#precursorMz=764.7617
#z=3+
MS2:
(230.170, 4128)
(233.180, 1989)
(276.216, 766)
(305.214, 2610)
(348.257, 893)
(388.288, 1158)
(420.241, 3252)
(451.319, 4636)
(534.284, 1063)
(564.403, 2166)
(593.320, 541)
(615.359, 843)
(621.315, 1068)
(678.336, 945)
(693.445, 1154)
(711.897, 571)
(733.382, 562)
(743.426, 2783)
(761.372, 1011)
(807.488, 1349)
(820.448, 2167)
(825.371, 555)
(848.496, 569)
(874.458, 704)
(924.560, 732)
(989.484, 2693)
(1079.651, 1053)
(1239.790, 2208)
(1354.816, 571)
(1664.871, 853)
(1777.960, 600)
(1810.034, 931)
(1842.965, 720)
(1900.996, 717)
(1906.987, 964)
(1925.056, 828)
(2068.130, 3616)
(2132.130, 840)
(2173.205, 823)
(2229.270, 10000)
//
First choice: [+304.2071]-DNSGM[+15.9949]IDK[+304.2071]NELK[+304.2071] (prob. 99%)
Calculated mass: 2291.2613 Da; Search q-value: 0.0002; Protein: Programmed cell death protein 6 (Pdcd6, P12815); Neutral mass: 2291.263 Da; Order taken from the database: none
Ion assignments:
  451.319 y1
  420.241 b1
  743.426 precursor-CH4SO^3
  989.484 b7-CH4SO
  305.214 whole tag
  1239.790 y5
  564.403 y2
  807.488 y4
  693.445 y3
  621.315 b3
  534.284 b2
  761.372 b5-CH4SO
  678.336 b4
  1664.871 b10-CH4SO
  874.458 b6-CH4SO
  1777.960 b11-CH4SO
  1354.816 y6
  825.371 b5
  593.320 a3

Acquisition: Sample source (organism): Mus musculus. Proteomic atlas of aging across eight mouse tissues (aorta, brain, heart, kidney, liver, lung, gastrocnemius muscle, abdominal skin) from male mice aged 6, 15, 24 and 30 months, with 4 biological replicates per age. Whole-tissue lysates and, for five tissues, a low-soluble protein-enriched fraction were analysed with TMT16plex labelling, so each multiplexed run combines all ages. Conditions of this sample: strain: C57BL/6J; genotype: wild type; mixed in run: ages 6, 15, 24 and 30 months. Protein digestion was performed with trypsin. For these measurements the instrument was Orbitrap Fusion Lumos.